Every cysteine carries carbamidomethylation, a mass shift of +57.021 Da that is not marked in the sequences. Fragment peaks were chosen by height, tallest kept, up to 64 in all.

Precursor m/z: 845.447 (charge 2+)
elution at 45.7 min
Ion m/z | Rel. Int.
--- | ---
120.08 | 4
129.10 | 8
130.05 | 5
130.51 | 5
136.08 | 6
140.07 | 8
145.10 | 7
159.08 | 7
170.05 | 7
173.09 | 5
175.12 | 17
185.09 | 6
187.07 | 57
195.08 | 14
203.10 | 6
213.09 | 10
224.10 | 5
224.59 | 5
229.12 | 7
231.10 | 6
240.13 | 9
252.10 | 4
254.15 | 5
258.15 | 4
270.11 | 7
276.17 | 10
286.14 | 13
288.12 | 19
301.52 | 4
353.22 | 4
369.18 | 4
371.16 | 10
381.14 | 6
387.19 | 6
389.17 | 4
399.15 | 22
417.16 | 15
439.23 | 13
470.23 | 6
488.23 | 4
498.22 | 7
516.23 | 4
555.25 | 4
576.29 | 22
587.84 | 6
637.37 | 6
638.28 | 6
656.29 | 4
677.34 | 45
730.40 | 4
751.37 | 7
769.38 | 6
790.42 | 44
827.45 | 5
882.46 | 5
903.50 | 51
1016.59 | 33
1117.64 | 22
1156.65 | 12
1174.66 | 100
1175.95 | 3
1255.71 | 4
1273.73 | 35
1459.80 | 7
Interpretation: ETGEVGTLLITHYTR
Confidence in the match: confident, 99%
Chemical formula: C74H120N20O25 | Share of listed intensity explained: 80% | Backbone bonds with an ion: 13 of 14 | Order not shown by the fragments: E1-T2
Peak assignments: 136.08: imm(Y), 159.08: internal TG, 175.12: y1, 187.07: internal GE, 203.10: a2, 213.09: b2-H2O, 229.12: internal EV, 231.10: b2, 240.13: internal VGT-H2O, 258.15: internal VGT, 270.11: b3-H2O, 276.17: y2, 286.14: internal GEV, 288.12: b3, 399.15: b4-H2O, 417.16: b4, 439.23: y3, 488.23: a5, 498.22: b5-H2O, 516.23: b5, 576.29: y4, 637.37: y11++, 656.29: b7-H2O, 677.34: y5, 730.40: y13++, 769.38: b8-H2O, 790.42: y6, 882.46: b9-H2O, 903.50: y7, 1016.59: y8, 1117.64: y9, 1156.65: y10-H2O, 1174.66: y10, 1255.71: y11-H2O, 1273.73: y11, 1459.80: y13

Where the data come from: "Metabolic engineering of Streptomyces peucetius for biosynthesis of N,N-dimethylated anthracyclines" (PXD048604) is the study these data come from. The sample is from Streptomyces peucetius subsp. caesius. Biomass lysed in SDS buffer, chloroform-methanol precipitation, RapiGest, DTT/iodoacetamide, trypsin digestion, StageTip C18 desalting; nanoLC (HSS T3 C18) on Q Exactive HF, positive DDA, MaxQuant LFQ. Peptides were generated by digestion with trypsin. Acquisition: HCD on Q Exactive HF.